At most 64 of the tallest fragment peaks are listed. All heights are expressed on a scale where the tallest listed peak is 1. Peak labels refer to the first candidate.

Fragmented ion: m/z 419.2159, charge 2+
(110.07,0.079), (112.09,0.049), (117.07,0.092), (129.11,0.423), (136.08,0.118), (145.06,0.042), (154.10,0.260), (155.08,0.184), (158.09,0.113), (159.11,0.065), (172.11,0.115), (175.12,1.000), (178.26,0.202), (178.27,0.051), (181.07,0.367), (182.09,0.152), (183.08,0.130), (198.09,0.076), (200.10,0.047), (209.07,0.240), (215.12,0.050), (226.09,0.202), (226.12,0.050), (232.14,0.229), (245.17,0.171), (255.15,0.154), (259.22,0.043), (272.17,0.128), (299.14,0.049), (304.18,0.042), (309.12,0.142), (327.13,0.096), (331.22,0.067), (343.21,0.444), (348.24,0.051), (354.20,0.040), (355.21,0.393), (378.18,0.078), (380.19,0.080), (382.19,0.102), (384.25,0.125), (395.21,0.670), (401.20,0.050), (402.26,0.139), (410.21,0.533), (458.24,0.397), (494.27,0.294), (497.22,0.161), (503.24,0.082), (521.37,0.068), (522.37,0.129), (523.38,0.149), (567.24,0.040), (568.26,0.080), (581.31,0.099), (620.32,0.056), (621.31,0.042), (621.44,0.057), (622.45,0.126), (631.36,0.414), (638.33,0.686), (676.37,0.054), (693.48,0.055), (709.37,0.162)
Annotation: y1 (175.12) | y6 (638.33) | y3 (395.21) | parent-H2O^2+ (410.21) | y4 (494.27) | y2 (232.14) | y7 (709.37) | b2-H2O (182.09) | b2-NH3 (183.08) | immonium Y (136.08) | a2 (172.11) | y1-NH3 (158.09) | y5 (581.31) | b4-NH3 (327.13) | internal GS-CO (117.07) | y3-NH3 (378.18) | y6-H2O (620.32) | y2-NH3 (215.12) | immonium R-NH3 (112.09) | b2 (200.10) | y6-NH3 (621.31) | internal GS (145.06)
Best match: QAGSVYGR 0.99
Modifications: none
Molecular formula: C35H56N12O12
Theoretical neutral mass: 836.4141 Da
Precursor mass error: +3.8 ppm
Intensity explained: 44%
Bond coverage: 7 of 7
Organism: Rhizobium etli

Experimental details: Origin (species): Rhizobium etli CFN 42. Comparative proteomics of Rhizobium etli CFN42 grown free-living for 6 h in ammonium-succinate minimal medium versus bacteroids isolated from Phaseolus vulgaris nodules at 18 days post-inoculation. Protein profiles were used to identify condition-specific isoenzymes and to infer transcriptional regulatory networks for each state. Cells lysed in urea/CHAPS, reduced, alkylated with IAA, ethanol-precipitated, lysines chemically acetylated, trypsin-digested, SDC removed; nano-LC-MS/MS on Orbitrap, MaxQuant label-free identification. The sample: strain: CFN42; material: bacteroids from root nodules; setting: symbiosis with Phaseolus vulgaris; time: 18 days post-inoculation. The peptides come from proteins digested with trypsin. Instrument: LTQ (fragmentation by HCD).